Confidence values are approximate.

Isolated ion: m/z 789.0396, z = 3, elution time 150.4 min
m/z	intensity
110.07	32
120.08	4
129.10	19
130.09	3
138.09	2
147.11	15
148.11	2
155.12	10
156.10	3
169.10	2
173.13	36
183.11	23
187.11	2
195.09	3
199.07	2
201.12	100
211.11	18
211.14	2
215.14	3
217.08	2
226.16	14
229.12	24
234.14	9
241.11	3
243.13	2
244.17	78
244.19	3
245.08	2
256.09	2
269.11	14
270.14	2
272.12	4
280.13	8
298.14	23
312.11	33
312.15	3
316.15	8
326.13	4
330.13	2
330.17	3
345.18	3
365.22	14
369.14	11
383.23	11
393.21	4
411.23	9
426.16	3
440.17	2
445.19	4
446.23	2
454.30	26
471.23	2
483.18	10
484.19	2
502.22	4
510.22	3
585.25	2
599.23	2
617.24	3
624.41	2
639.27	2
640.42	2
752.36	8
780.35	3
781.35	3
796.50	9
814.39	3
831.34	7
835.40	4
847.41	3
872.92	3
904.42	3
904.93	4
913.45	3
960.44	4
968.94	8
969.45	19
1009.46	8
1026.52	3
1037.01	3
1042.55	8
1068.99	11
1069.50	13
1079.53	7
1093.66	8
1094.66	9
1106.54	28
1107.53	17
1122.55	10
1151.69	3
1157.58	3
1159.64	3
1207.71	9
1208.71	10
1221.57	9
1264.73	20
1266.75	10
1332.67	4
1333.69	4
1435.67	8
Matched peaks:
  147.11 y1
  234.14 y2
  510.22 y4
  639.27 y5
  752.36 y6
  1106.54 y9
  1221.57 y10
  1435.67 y12
  904.42 y16++
  968.94 y17++
  1068.99 y19++
  229.12 b2
  316.15 b3
  129.10 y1-H2O
  130.09 y1-NH3
  345.18 y3-H2O
  446.23 y4-CH4SO
  1042.55 y9-CH4SO
  960.44 y17-NH3++
  211.11 b2-H2O
  298.14 b3-H2O
  411.23 b4-H2O
  201.12 a2
  272.12 internal GVD
  330.13 internal DVD
  330.17 internal SIE
  445.19 internal SIED
Candidate: EVSIEDTGVDVDPEKLEM(ox)ESK
ID confidence: near certain
Modifications: oxidation on M18 | Chemical formula: C98H161N23O42S | Mass error: +3.4 ppm | Protein's organism: Homo sapiens | Measured neutral mass: 2364.097 Da | Residues whose order the peaks leave open: E1-V2, D6-V9, D10-V11, P13-K15, M18-E19

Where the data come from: Sample origin: Homo sapiens. Recorded for this sample: strain: HEK293T; material: cells; method: Q Exactive, data-dependent MS/MS. Digest: trypsin. Fragmentation = HCD.